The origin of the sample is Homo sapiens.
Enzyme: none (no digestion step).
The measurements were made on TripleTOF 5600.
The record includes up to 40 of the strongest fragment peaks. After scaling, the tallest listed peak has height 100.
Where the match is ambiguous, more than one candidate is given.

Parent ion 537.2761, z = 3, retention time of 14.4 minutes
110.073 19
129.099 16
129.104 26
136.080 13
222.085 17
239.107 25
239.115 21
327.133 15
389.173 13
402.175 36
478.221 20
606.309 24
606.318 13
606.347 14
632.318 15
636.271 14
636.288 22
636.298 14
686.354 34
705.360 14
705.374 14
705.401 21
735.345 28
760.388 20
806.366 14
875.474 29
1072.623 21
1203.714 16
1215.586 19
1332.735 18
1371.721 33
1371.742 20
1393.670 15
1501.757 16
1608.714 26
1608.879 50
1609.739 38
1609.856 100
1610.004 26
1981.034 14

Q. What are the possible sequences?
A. THYYAVAVVKKDTD - near certain, 99%

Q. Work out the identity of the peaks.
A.
- 110.073: imm(H)
- 239.115: b2
- 402.175: b3
- 478.221: y4
- 606.309: y5
- 636.271: b5
- 686.354: y12++
- 705.374: y6
- 735.345: b6
- 875.474: y8
- 1371.721: y12

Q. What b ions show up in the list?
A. b2, b3, b5 and b6.

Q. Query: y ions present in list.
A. y4, y5, y6, y8 and y12.

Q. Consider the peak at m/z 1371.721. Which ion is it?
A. m/z 1371.721 is assigned as y12, that is, the last 12 residues (YYAVAVVKKDTD), charge 1+.

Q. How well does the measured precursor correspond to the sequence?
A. m/z calculated: 537.2789. Resulting error: -5.2 ppm.